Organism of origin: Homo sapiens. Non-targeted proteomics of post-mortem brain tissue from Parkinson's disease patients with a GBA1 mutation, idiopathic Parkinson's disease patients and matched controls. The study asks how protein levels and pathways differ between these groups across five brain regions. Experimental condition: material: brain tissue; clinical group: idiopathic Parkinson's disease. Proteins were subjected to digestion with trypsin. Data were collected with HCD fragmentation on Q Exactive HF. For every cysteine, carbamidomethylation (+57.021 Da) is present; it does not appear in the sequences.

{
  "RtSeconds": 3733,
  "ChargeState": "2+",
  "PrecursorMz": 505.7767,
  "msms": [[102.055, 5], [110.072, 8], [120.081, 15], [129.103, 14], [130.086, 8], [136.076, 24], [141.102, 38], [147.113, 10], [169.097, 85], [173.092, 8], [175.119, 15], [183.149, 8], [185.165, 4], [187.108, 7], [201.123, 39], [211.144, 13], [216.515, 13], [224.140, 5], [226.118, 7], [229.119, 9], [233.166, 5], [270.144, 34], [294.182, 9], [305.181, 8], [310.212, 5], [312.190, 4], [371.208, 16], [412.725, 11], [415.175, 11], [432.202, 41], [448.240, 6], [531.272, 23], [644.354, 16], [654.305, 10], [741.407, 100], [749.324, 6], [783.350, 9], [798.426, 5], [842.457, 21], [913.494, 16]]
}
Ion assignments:
y1+: 175.119
y3+: 432.202
y4+: 531.272
y5+: 644.354
y6+: 741.407
y6++: 371.208
y7+: 842.457
y8+: 913.494
b2+: 169.097
b3+: 270.144
y3-NH3+: 415.175
y7-H2O++: 412.725
y8-H2O++: 448.240
a2+: 141.102
AT internal: 173.092
PL-CO internal: 183.149
PL internal: 211.144
TPL-H2O internal: 294.182
PLV internal: 310.212
TPL internal: 312.190
Putative peptide: PATPLVPCR - 0.99
Formula: C44H75N13O12S; Calculated monoisotopic mass: 1009.5379 Da; Matched intensity: 69%; Bond coverage: 7 of 8; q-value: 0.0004; Protein: SH3-containing GRB2-like protein 3-interacting protein 1 (SGIP1, Q9BQI5); Position in protein: 446-454; Species: Homo sapiens; Observed mass: 1009.539 Da; Order taken from the database: P7-C8